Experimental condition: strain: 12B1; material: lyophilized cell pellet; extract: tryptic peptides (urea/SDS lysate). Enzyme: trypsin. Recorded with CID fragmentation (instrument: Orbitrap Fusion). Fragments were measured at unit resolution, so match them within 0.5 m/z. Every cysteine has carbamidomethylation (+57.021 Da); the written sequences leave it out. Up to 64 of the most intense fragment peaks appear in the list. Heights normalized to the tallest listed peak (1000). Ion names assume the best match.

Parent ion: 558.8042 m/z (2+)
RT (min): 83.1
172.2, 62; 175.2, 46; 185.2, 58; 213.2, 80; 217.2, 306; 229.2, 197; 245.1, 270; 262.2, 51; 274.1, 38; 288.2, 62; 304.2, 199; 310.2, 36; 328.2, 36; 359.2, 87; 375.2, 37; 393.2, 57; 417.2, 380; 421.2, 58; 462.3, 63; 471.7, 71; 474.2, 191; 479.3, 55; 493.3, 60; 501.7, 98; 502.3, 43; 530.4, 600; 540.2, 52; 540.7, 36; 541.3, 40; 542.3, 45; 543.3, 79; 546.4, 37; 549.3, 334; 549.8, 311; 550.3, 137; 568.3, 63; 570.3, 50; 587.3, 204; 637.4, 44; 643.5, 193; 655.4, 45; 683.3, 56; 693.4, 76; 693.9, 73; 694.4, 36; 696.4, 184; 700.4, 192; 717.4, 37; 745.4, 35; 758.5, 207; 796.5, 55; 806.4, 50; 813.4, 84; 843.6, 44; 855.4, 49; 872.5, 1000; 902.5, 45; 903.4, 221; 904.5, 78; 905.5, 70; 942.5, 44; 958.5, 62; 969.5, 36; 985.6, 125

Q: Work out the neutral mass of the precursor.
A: 1115.594 Da, the result of (m/z minus 1.00728) times 2.

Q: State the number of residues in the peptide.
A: 9 residues long.

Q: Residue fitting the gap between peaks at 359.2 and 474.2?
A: The gap comes to 115.0. The residue that fits is aspartate (D), residue mass 115.0.

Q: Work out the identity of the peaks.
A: y1 at 175.2, y2 at 304.2, y3 at 417.2, y4 at 530.4, y5 at 643.5, y6 at 758.5, y7 at 872.5, y8 at 985.6, y8^2+ at 493.3, b2 at 245.1, b3 at 359.2, b4 at 474.2, b5 at 587.3, b6 at 700.4, b7 at 813.4, b8 at 942.5, y7-NH3 at 855.4, b5-NH3 at 570.3, b6-NH3 at 683.3, b7-NH3 at 796.5, a2 at 217.2, precursor-H2O^2+ at 549.8

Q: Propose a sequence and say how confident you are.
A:
#1 MLNDILIER (confidence 0.99)

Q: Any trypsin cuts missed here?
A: No missed sites.

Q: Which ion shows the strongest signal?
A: Assignment for m/z 872.5: y7, i.e. the last 7 residues (NDILIER), charge 1+.